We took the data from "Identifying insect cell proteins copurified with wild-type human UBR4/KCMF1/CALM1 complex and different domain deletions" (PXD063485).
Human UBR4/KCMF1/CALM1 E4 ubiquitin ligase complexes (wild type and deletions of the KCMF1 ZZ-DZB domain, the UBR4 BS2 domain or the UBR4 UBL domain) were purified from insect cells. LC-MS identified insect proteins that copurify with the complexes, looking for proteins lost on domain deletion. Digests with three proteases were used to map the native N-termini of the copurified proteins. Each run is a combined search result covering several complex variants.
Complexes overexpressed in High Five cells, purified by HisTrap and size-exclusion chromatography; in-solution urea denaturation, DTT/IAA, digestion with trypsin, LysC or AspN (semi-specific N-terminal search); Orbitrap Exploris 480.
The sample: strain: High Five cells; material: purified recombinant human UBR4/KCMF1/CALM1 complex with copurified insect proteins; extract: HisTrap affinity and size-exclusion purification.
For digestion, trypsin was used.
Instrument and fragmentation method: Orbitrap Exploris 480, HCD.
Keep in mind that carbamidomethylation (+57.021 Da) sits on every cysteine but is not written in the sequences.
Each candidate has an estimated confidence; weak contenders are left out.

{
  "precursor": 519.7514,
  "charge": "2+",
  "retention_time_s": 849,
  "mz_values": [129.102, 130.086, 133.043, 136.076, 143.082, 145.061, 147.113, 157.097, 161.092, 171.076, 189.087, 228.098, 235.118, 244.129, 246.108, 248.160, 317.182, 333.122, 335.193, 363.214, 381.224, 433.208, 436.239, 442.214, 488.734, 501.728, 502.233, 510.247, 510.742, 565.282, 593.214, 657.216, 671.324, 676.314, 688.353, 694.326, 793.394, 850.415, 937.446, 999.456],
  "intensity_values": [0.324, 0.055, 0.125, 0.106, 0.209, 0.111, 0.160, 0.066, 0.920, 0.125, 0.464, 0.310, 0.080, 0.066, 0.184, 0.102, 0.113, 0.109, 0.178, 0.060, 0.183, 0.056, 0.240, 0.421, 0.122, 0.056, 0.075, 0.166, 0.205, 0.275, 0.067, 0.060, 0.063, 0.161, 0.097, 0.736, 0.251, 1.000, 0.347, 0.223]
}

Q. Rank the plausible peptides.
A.
1) TSGVEETSTK: 99%

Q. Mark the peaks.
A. 129.10 -> y1-H2O, 130.09 -> y1-NH3, 145.06 -> internal SG, 147.11 -> y1, 157.10 -> internal GV, 161.09 -> a2, 171.08 -> b2-H2O, 189.09 -> b2, 228.10 -> b3-H2O, 244.13 -> internal SGV, 246.11 -> b3, 248.16 -> y2, 317.18 -> y3-H2O, 335.19 -> y3, 436.24 -> y4, 510.74 -> prec-H2O++, 565.28 -> y5, 676.31 -> y6-H2O, 694.33 -> y6, 793.39 -> y7, 850.42 -> y8, 937.45 -> y9

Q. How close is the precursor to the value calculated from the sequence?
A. The expected m/z is 519.7511, making the error +0.5 ppm.